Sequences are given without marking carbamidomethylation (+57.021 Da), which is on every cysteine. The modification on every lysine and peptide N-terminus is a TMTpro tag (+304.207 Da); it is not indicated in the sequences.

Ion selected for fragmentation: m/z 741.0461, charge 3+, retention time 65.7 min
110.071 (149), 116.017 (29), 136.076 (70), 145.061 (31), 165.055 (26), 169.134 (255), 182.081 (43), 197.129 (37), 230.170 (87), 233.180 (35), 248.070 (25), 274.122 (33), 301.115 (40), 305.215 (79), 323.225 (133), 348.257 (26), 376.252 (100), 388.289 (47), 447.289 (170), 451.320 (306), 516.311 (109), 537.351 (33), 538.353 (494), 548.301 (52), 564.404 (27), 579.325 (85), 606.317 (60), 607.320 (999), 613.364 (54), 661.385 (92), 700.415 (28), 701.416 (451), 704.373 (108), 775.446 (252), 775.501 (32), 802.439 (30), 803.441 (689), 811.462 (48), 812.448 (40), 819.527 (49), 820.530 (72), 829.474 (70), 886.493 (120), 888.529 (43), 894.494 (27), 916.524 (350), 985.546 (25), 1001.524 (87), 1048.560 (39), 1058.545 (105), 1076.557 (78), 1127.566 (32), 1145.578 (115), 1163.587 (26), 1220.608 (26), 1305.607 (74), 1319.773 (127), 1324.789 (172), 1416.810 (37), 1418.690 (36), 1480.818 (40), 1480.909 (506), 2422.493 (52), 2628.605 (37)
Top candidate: AACPVLCSGN[Deamidated]GQYSK [confident]
Theoretical neutral mass: 2220.1164 Da
Error: +0.0 ppm
Intensity explained: 71%
Bond coverage: 14 of 14
Neutral mass: 2220.116 Da
Stretches of unproven order: none
Fragment assignments:
451.320  y1
538.353  y2
701.416  y3
829.474  y4
886.493  y5
1001.524  y6
1058.545  y7
1145.578  y8
1305.607  y9
1418.690  y10
376.252  b1
447.289  b2
607.320  b3
704.373  b4
803.441  b5
916.524  b6
1076.557  b7
1163.587  b8
1220.608  b9
811.462  y4-H2O
812.448  y4-NH3
1127.566  y8-H2O
348.257  a1
579.325  a3
775.446  a5
888.529  a6
1048.560  a7
145.061  internal-SG
169.134  internal-PV-CO
197.129  internal-PV
248.070  internal-CS
274.122  internal-LC
301.115  internal-N[Deamidated]GQ
136.076  imm. Y
305.215  whole tag

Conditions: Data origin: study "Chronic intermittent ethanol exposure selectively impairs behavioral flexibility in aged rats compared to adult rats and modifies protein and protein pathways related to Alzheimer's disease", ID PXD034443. Species sampled: Rattus norvegicus. Conditions of this sample: material: hippocampus; time: young adult (8 weeks old at start); tmt mix: ethanol gavage and water gavage rats; fraction: 4. Enzyme used for proteolysis: trypsin. Tandem mass spectra were obtained on Q Exactive HF.